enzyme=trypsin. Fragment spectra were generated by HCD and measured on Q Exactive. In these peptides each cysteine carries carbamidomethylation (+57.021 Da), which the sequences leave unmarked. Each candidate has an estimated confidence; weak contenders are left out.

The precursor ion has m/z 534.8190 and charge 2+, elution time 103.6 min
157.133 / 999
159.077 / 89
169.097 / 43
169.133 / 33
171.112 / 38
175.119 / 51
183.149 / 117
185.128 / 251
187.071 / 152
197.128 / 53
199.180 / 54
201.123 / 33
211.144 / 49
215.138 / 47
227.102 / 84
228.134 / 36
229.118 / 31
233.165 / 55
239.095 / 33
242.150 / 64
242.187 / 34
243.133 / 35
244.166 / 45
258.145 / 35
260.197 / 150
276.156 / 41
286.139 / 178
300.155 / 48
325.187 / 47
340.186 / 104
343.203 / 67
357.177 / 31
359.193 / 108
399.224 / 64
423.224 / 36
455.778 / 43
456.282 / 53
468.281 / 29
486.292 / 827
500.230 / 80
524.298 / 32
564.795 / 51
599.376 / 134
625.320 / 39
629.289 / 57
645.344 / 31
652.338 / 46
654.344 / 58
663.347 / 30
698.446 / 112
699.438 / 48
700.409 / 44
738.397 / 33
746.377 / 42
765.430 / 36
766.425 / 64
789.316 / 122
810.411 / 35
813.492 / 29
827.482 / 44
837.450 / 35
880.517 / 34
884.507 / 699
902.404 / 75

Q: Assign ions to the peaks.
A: 260.197 [y2]; 486.292 [y4]; 599.376 [y5]; 698.446 [y6]; 827.482 [y7]; 884.507 [y8]; 185.128 [b2]; 242.150 [b3]; 242.187 [y2-18]; 468.281 [y4-18]; 157.133 [a2]; 159.077 [int(GE-28)]; 171.112 [int(IG)]; 183.149 [int(IP-28)]; 187.071 [int(GE)]; 201.123 [int(EV-28)]; 211.144 [int(IP)]; 215.138 [int(EL-28)]; 227.102 [int(PE)]; 229.118 [int(EV)]; 243.133 [int(EL)]; 286.139 [int(GEV)]; 300.155 [int(IGE)]; 340.186 [int(IPE)]; 399.224 [int(IGEV)]

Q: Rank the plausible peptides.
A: AIGEVIPELK (almost certain, 99%)